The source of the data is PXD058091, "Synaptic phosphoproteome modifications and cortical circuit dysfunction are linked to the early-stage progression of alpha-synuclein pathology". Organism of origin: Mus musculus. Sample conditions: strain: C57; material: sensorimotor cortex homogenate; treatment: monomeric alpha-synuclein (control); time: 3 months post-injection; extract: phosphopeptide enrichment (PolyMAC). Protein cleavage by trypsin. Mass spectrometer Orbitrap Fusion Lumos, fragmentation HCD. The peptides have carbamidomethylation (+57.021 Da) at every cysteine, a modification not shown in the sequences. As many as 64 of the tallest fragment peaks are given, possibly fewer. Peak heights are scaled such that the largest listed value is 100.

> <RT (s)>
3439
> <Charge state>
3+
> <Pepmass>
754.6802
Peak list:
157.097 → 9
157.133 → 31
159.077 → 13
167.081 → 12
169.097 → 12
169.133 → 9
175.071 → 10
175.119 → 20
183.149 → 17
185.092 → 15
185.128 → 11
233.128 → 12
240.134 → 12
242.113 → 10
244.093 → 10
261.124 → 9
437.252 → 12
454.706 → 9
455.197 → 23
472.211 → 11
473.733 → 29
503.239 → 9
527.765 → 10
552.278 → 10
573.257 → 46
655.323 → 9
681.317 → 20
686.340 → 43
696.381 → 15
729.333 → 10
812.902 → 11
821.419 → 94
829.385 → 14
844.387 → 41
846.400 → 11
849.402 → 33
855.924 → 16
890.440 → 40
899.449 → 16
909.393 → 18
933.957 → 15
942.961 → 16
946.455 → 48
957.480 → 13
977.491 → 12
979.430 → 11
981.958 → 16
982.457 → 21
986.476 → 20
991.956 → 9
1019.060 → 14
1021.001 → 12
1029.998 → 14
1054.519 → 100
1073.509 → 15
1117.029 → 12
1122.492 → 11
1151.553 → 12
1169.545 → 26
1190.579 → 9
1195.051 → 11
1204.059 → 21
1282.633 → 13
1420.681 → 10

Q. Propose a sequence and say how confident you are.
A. ALQS(ph)PEHHIDPIYEDRVY 0.99

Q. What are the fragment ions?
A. y_3 437.252 | y_4 552.278 | y_5 681.317 | y_6 844.387 | y_7 957.480 | y_8 1054.519 | y_8^2 527.765 | y_9 1169.545 | y_10 1282.633 | b_2 185.128 | y_9-H2O 1151.553 | b_16-H2O^2 982.457 | a_2 157.133 | internal-HHID 503.239 | internal-PEHHID 729.333